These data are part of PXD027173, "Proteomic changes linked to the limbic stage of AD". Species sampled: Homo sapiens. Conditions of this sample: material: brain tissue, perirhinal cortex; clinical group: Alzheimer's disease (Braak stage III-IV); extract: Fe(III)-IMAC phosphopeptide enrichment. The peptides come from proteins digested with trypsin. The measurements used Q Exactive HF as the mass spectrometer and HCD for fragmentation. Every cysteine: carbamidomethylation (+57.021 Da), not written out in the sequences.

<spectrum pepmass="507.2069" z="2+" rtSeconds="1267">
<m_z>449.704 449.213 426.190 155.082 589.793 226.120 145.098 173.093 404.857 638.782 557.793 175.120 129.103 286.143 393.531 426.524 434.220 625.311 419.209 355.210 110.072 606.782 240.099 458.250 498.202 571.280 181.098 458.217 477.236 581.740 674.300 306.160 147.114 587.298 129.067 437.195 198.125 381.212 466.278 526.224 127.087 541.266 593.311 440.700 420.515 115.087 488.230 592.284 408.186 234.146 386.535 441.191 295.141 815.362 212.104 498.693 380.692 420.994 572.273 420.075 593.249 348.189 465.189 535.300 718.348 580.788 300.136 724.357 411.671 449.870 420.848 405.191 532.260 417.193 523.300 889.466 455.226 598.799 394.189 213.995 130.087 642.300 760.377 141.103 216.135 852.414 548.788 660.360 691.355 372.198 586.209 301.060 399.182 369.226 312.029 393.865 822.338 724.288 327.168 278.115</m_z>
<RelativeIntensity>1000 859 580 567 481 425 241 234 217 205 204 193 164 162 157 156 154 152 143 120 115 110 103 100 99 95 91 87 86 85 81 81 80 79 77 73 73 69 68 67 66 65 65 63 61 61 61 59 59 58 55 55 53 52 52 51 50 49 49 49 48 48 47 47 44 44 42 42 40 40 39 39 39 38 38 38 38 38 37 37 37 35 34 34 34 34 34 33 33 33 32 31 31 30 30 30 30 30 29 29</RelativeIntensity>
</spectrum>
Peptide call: QS[Phospho]FHQMR, 90%
Mods: phosphorylation on S2
Formula: C39H61N14O14PS
Precursor error: +4.2 ppm
Share of listed intensity explained: 11%
Bonds covered: 5 of 6
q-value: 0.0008
Source protein: Immunoglobulin-like domain-containing receptor 2 (ILDR2, Q71H61)
Position in protein: 351-357
Taxon: Homo sapiens
Neutral mass: 1012.399 Da
Stretches of unproven order: Q1-S2
Fragment matches: 110.072: imm H, 175.120: y1, 286.143: y4^2, 306.160: y2, 394.189: y6-98^2, 417.193: y3-17, 434.220: y3, 458.217: p-98^2, 498.202: p-18^2, 498.693: p-17^2, 571.280: y4, 718.348: y5